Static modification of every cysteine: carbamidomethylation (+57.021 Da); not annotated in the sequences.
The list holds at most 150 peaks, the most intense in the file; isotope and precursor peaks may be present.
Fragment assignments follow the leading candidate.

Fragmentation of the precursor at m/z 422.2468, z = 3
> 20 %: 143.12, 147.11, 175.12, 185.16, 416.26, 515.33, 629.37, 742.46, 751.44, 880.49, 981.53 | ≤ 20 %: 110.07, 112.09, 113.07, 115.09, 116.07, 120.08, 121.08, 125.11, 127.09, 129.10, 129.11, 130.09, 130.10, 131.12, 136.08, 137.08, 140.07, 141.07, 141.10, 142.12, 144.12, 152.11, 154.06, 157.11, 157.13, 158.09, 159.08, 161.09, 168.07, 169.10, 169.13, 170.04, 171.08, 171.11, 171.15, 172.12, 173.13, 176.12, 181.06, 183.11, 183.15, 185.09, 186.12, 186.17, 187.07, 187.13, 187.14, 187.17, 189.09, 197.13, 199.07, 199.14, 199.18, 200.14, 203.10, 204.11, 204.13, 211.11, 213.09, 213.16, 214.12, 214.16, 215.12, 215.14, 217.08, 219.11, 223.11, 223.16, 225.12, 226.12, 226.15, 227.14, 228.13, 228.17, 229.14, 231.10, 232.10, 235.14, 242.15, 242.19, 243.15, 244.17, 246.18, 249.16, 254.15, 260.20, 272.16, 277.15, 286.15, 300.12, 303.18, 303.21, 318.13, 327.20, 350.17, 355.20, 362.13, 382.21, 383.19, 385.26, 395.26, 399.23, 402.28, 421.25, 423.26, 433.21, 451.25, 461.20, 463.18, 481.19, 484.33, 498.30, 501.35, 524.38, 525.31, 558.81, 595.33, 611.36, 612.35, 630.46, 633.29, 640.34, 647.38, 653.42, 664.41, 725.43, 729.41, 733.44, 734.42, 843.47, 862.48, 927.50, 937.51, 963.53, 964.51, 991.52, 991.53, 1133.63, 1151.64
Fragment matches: y1 +R = 175.12 | y2 +K = 303.21 | y3 +V = 402.28 | y4 +V = 501.35 | y5 +Y = 664.41 | y6 +S = 751.44 | y7 +E = 880.49 | y8 +T = 981.53 | y10 +GI = 1151.64 | b2 +LG = 171.11 | y1-H2O = 157.11 | y1-NH3 = 158.09 | y3-NH3 = 385.26 | y5-NH3 = 647.38 | y6-H2O = 733.44 | y6-NH3 = 734.42 | y7-H2O = 862.48 | y8-H2O = 963.53 | y8-NH3 = 964.51 | y10-H2O = 1133.63 | a2 = 143.12 | internal GIT-H2O = 254.15 | internal GIT = 272.16 | internal TES-H2O = 300.12 | internal TES = 318.13 | internal SYV = 350.17 | internal TESY = 481.19 | imm. R-NH3 = 112.09 | imm. R = 129.11 | imm. Y = 136.08 | imm. Y 13C = 137.08 | a2 13C = 144.12 | b2 13C = 172.12 | y1 13C = 176.12
Candidate: LGITESYVVKR
Est. probability: 0.99
Lower-ranked matches: nothing close
PTMs: none; Theoretical neutral mass: 1263.7187 Da; Precursor error: -0.1 ppm; Explained intensity: 37%; Cleavages seen: 10 of 10

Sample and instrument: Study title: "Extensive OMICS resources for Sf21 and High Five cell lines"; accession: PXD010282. Species listed for the study: Spodoptera frugiperda and Trichoplusia ni. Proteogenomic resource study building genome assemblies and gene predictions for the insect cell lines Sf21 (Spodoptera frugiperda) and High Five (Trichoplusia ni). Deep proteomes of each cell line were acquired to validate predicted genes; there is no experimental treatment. The sample: strain: Sf21; material: cells; extract: tryptic peptides, high pH reversed-phase prefractionated; method: MaxQuant Andromeda peak list, HCD FTMS. Digest: trypsin. Fragments with a clear isotope pattern were recalculated as singly charged ions.